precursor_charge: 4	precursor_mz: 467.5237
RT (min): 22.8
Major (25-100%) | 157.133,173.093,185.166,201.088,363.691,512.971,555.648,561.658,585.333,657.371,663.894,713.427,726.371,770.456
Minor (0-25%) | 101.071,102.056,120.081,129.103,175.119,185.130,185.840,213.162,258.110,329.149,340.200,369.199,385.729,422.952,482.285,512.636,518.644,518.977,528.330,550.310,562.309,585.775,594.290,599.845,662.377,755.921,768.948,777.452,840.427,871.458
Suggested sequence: LAEQVKDLSIIERQPK
ID confidence: almost certain, 99%
Runners-up: none
Molecular formula: C82H143N23O26
Monoisotopic mass: 1866.0575 Da
Error: +4.4 ppm
Share of listed intensity explained: 47%
Backbone bonds with an ion: 9 of 15
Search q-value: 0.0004
Protein: Translation initiation factor IF-3 (infC, A0A1M6F777)
Observed mass: 1866.066 Da
Residues the ladder does not order: D7-I10, R13-K16
Labelled peaks:
585.333 y15^3+
157.133 a2
663.894 y11^2+
657.371 y5
713.427 y12^2+
561.658 y14^3+
770.456 y6
777.452 y13^2+
129.103 y1-H2O
599.845 y10^2+
768.948 y13-NH3^2+
185.130 b2
518.977 y13^3+ M+1
102.056 immonium E
385.729 y6^2+
329.149 int AEQ
101.071 immonium Q
518.644 y13^3+
528.330 y4

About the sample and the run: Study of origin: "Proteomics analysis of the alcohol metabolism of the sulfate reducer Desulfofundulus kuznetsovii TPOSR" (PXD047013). The material is from Desulfofundulus sp. TPOSR. Sample details: strain: TPOSR (DSM 110707); genome: GCF_011393055.1; material: cells; treatment: lactate (20 mM) as electron donor; time: mid-exponential phase. Digested with trypsin. MS instrument: Orbitrap Exploris 480 | fragmentation: HCD.